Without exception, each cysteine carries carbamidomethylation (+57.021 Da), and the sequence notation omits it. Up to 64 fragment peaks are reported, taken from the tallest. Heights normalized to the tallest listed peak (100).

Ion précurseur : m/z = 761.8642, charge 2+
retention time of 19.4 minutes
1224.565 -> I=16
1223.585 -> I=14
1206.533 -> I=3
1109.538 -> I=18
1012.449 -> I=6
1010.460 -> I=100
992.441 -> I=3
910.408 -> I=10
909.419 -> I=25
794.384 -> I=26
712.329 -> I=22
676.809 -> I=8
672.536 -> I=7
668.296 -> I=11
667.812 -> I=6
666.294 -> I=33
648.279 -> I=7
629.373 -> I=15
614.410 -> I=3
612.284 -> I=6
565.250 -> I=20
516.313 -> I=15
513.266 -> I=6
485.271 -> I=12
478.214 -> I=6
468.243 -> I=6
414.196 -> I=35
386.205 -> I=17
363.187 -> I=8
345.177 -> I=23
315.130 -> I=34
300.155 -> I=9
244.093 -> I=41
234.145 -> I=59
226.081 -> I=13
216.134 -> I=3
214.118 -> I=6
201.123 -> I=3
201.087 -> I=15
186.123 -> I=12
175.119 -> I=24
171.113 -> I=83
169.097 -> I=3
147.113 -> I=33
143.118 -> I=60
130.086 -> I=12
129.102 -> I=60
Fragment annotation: 129.102 is y1-H2O+; 130.086 is y1-NH3+; 143.118 is a2+; 147.113 is y1+; 171.113 is b2+; 186.123 is int. NV-CO; 201.087 is int. AE; 201.123 is int. VT; 214.118 is int. NV; 216.134 is y2-H2O+; 226.081 is int. EN-H2O; 234.145 is y2+; 244.093 is int. EN; 300.155 is b3+; 315.130 is int. AEN; 345.177 is y3-H2O+; 363.187 is y3+; 386.205 is a4+; 414.196 is b4+; 478.214 is y4+; 485.271 is a5+; 513.266 is b5+; 565.250 is y5+; 612.284 is y11++; 648.279 is y6-H2O+; 666.294 is y6+; 667.812 is y12-H2O++; 668.296 is y12-NH3++; 676.809 is y12++; 712.329 is y13++; 794.384 is y7+; 909.419 is y8+; 992.441 is y9-H2O+; 1010.460 is y9+; 1109.538 is y10+; 1206.533 is y11-NH3+; 1223.585 is y11+
Proposed sequence: VAENVTDKTSDESK
Posterior probability: 99%
Chemical formula: C61H103N17O28 | Mass error: -1.3 ppm | Explained intensity: 89% | Bond coverage: 13 of 13 | Species: Leishmania mexicana | Residues the ladder does not order: none

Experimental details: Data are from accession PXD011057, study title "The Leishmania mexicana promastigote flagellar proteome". The sample originates from Leishmania mexicana MHOM/GT/2001/U1103. Experimental condition: run type: fraction series; time: promastigote stage; material: deflagellated cell bodies; extract: detergent-soluble (1% octylglucoside supernatant); fraction: gel slice 3. The proteins underwent trypsin digestion. Instrument | Q Exactive.